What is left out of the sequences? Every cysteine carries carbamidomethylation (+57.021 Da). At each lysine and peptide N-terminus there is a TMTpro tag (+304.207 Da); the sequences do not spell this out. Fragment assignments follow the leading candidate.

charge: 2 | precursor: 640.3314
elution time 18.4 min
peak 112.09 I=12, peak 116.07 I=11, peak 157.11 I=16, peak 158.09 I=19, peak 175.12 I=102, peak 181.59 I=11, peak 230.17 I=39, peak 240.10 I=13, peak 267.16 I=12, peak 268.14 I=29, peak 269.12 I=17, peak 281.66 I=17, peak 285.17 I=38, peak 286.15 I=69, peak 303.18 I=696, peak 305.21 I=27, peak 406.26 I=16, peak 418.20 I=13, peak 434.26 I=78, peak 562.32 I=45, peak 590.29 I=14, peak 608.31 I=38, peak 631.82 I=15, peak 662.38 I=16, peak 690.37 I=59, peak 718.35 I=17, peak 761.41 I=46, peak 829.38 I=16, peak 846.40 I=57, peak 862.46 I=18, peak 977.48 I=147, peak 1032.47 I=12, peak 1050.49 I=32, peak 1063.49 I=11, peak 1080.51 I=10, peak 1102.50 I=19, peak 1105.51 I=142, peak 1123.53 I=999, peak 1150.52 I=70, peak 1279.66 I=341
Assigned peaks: 303.18 is y2, 1279.66 is prec, 977.48 is b6, 175.12 is y1, 434.26 is b1, 286.15 is y2-NH3, 690.37 is b3, 846.40 is y7, 761.41 is b4, 562.32 is b2, 285.17 is y2-H2O, 305.21 is intact tag, 158.09 is y1-NH3, 862.46 is b5, 718.35 is y6, 829.38 is y7-NH3, 406.26 is a1, 662.38 is a3, 157.11 is y1-H2O, 631.82 is prec-NH3 2+, 590.29 is y5, 418.20 is y3, 112.09 is imm(R-NH3)
Proposed sequence: EQQATDQR
Certainty: 99%
PTMs: only the fixed ones; Monoisotopic mass: 1278.6489 Da; Precursor mass error: -0.5 ppm; Backbone bonds with an ion: 7 of 7; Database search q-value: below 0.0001; Taxon: Mus musculus; Observed mass: 1278.648 Da; Order taken from the database: none

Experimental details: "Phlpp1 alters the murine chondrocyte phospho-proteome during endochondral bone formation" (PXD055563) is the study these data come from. Organism(s): Mus musculus. The proteins had been digested by trypsin. Mass spectrometer used: Orbitrap Fusion Lumos.